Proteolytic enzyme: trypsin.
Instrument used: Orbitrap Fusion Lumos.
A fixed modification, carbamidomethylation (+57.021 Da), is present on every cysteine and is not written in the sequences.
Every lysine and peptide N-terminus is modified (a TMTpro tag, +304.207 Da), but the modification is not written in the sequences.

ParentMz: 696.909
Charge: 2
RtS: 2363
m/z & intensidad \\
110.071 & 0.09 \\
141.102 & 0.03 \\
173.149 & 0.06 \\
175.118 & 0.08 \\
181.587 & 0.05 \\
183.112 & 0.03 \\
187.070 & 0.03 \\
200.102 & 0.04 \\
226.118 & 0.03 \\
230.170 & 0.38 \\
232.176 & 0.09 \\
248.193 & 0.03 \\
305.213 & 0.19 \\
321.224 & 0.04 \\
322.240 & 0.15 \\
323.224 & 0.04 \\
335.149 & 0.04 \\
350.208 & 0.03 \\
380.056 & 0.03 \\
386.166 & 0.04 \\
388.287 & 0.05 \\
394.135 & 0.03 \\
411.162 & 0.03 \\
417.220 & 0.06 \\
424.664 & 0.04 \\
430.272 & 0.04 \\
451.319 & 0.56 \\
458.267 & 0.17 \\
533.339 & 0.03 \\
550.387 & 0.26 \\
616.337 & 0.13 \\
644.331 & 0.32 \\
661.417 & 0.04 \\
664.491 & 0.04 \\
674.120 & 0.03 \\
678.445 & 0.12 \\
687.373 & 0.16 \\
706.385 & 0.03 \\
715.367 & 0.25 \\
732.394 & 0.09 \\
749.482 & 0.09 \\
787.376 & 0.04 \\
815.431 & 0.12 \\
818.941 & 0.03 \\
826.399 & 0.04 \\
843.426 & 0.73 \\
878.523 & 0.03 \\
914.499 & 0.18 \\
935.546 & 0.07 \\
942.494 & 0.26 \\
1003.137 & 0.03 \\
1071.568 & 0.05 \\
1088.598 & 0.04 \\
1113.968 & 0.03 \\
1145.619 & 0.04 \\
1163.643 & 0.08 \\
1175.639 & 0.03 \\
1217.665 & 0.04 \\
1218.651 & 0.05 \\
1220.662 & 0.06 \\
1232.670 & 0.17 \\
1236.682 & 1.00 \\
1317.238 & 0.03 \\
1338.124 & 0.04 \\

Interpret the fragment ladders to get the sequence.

Neutral mass 1391.803 Da (precursor m/z 696.909, 2+).

Starting from water plus a proton (19.018), the y series reads from the C-terminus:
y1 451.319: +432.301 = K(+304.21)
y2 550.387: +99.068 = V
y3 678.445: +128.058 = Q
y4 749.482: +71.037 = A
y5 878.523: +129.041 = E
y6 935.546: +57.023 = G
Between the last y ion and the whole peptide (MH+): 457.26 = H(+15.99) with the terminal +304.21

The b series is read from the N-terminus and starts from a proton (1.007):
b1 458.267: +457.260 = H(+15.99) with the terminal +304.21
b(n) 644.331: +186.064 = maybe W, or A + D, or E + G; order not shown
b(n) 715.367: +71.036 = A
b(n) 843.426: +128.059 = Q
b(n) 942.494: +99.068 = V
Delta mass, final b ion to full peptide (MH+ minus water): 432.31 = K(+304.21)

H[+15.9949]GEAQVK, calculated mass 1391.802 Da, is the peptide that was matched.

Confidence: 0.90
Fragment annotation: immonium H 110.071, internal GE 187.070, internal AQ 200.102, whole tag 305.213, internal GEAQ 386.166, a1 430.272, y1 451.319, b1 458.267, y2 550.387, a3 616.337, b3 644.331, y3-NH3 661.417, y3 678.445, a4 687.373, b4 715.367, y4 749.482, a5 815.431, b5-NH3 826.399, b5 843.426, y5 878.523, a6 914.499, y6 935.546, b6 942.494